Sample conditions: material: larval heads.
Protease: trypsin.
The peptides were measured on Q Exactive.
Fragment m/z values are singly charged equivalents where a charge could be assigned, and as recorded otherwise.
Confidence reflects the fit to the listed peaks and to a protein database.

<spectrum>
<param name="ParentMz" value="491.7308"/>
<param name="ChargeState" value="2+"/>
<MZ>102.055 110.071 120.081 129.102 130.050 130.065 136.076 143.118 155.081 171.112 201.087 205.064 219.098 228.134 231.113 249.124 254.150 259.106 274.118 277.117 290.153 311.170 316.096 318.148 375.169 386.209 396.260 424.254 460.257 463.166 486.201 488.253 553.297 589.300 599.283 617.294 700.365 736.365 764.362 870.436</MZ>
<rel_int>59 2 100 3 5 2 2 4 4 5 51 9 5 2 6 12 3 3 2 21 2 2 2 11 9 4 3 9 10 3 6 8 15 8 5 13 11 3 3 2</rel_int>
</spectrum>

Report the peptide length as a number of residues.
9 residues.

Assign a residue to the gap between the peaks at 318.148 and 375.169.
The gap comes to 57.021. The residue that fits is glycine (G), residue mass 57.021.

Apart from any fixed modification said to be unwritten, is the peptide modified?
Yes. Modification entry: oxidation on M1.

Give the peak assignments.
102.055: E immonium; 120.081: F immonium; 143.118: internal GL-CO; 171.112: internal GL; 201.087: y2-H2O; 205.064: b2; 219.098: y2; 228.134: internal GLG; 249.124: internal EF-CO; 254.150: b3-CH4SO; 259.106: internal EF-H2O; 277.117: internal EF; 290.153: a3; 311.170: b4-CH4SO; 318.148: b3; 375.169: b4; 424.254: b5-CH4SO; 460.257: a5; 488.253: b5; 553.297: b6-CH4SO; 589.300: a6; 599.283: b6-H2O; 617.294: b6; 700.365: b7-CH4SO; 736.365: a7; 764.362: b7

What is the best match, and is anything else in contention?
M[Oxidation]GLGLEFEA (0.99)

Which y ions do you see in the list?
y2.

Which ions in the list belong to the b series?
b2, b3, b4, b5, b6 and b7.

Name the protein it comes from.
Non-selective voltage-gated ion channel VDAC1 (vdac1, Q6NWC1), residues 275 to 283.

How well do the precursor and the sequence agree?
Theory gives m/z 491.7311; the error is then -0.7 ppm.